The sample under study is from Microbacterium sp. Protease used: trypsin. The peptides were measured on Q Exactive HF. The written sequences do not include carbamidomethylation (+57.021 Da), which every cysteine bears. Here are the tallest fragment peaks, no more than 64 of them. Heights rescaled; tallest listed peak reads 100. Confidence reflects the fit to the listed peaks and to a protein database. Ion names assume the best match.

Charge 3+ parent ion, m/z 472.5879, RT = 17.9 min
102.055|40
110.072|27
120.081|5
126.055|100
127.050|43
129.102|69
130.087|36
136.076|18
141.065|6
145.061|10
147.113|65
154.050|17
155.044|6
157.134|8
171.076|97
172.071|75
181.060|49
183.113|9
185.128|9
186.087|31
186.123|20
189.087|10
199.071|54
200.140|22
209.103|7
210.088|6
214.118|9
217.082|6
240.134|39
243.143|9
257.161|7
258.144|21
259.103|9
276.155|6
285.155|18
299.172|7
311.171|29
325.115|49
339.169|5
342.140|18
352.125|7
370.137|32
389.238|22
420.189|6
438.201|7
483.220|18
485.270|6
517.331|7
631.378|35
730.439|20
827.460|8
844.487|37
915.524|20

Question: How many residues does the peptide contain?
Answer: The peptide has 13 residues.

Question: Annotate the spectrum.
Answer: 102.06 a1, 129.10 y1-H2O, 130.09 y1-NH3, 147.11 y1, 189.09 a2, 199.07 b2-H2O, 217.08 b2, 258.14 y2-H2O, 259.10 internal-SGN, 276.16 y2, 285.16 internal-GNL, 299.17 internal-NLA, 370.14 b4-H2O, 389.24 y3, 483.22 b5-H2O, 485.27 internal-NKLE, 517.33 y4, 631.38 y5, 730.44 y6, 827.46 y7-NH3, 844.49 y7, 915.52 y8

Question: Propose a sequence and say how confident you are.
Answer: ESGNLANVNKLEK 0.99

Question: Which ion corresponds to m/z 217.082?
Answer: Identity of m/z 217.082: b2 - the first 2 residues (ES), charge 1+.

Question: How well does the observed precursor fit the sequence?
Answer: Computed m/z 472.5878, giving +0.2 ppm error.

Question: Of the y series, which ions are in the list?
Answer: y1, y2, y3, y4, y5, y6, y7 and y8.